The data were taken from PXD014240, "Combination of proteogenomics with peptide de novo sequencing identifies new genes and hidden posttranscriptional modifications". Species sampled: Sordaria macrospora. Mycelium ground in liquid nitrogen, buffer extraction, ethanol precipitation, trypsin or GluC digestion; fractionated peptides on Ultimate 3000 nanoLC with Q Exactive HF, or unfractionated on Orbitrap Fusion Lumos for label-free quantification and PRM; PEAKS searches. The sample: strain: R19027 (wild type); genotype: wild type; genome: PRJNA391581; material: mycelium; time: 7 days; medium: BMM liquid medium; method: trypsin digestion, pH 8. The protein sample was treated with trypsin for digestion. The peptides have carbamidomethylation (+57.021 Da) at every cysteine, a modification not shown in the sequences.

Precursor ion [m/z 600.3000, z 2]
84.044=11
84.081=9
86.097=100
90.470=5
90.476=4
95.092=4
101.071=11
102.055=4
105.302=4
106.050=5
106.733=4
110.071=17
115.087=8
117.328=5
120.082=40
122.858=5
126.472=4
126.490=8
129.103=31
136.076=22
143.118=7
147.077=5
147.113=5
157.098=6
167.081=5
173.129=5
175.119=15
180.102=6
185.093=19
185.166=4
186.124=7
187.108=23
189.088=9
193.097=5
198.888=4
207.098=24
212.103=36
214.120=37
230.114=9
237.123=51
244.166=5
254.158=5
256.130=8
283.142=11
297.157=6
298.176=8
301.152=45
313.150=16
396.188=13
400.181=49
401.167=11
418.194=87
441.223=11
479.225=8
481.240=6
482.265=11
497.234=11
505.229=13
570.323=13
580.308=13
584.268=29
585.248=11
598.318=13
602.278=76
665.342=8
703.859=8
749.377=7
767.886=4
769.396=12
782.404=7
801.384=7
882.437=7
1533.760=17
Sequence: GGVSPSLPSPNTS (very strong, 99%)
PTMs: none
Chemical formula: C50H82N14O20
Calculated mass: 1198.5830 Da
Matched intensity: 65%
Bonds covered: 7 of 12
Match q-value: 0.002
From protein: Attractin/MKLN-like beta-propeller domain-containing protein (SMACR_08932, A0A8S8ZS68)
Location: 661-673
Species: Sordaria macrospora
Precursor neutral mass: 1198.585 Da
Residues the ladder does not order: G1-V3, P5-L7, P10-N11
Peak assignments: 86.097 = imm. L/I, 418.194 = y4, 602.278 = y6, 400.181 = y4-18, 301.152 = b4, 214.120 = b3, 212.103 = PN internal, 129.103 = GV-28 internal, 584.268 = y6-18, 207.098 = y2, 187.108 = VS internal, 185.093 = SP internal, 313.150 = PNT internal, 505.229 = y5, 598.318 = b7, 570.323 = a7, 396.188 = PSPN internal, 580.308 = b7-18, 585.248 = y6-17, 497.234 = PSPNT internal, 401.167 = y4-17, 283.142 = b4-18, 482.265 = PSLPS internal, 189.088 = y2-18, 298.176 = PSL internal, 782.404 = b9, 186.124 = a3, 882.437 = y9-17, 157.098 = GV internal, 106.050 = y1, 167.081 = SP-18 internal